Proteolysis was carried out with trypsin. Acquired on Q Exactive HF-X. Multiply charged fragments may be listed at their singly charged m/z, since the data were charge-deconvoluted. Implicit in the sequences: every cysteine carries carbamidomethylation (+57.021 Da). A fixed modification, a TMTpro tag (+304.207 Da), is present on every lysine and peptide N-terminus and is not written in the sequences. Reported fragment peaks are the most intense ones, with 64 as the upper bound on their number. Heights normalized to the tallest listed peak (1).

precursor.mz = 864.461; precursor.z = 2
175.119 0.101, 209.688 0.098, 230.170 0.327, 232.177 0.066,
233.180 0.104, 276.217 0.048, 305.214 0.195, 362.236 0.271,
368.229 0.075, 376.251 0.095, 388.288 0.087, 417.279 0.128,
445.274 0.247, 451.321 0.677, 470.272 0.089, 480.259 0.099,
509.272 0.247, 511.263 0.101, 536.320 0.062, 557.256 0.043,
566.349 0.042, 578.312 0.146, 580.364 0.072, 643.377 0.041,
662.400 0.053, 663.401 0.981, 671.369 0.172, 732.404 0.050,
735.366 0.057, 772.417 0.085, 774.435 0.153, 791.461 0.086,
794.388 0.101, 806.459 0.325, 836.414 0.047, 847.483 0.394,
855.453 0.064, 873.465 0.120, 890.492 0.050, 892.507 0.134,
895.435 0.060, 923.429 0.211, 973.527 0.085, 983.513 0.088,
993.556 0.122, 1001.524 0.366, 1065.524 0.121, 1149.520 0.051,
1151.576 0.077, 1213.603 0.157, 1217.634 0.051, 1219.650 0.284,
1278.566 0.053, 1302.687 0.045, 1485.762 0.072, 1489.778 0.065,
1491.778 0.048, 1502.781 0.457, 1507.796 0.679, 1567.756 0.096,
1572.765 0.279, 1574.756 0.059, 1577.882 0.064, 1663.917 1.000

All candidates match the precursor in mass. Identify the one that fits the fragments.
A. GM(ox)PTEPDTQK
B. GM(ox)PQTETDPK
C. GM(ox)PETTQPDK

Best fit: C
Match counts for b and y ions: 7 for A, 6 for B and 12 for C.

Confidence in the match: secure, 99%
Explained peaks: 305.214 = tag ion, 362.236 = b1, 445.274 = b2-CH4SO, 451.321 = y1, 509.272 = b2, 557.256 = int PETTQ, 566.349 = y2, 663.401 = y3, 671.369 = b4-CH4SO, 735.366 = b4, 772.417 = b5-CH4SO, 774.435 = y4-NH3, 791.461 = y4, 836.414 = b5, 855.453 = prec-H2O^2, 873.465 = b6-CH4SO, 892.507 = y5, 993.556 = y6, 1001.524 = b7-CH4SO, 1065.524 = b7, 1213.603 = b9-CH4SO, 1219.650 = y8, 1302.687 = y9-CH4SO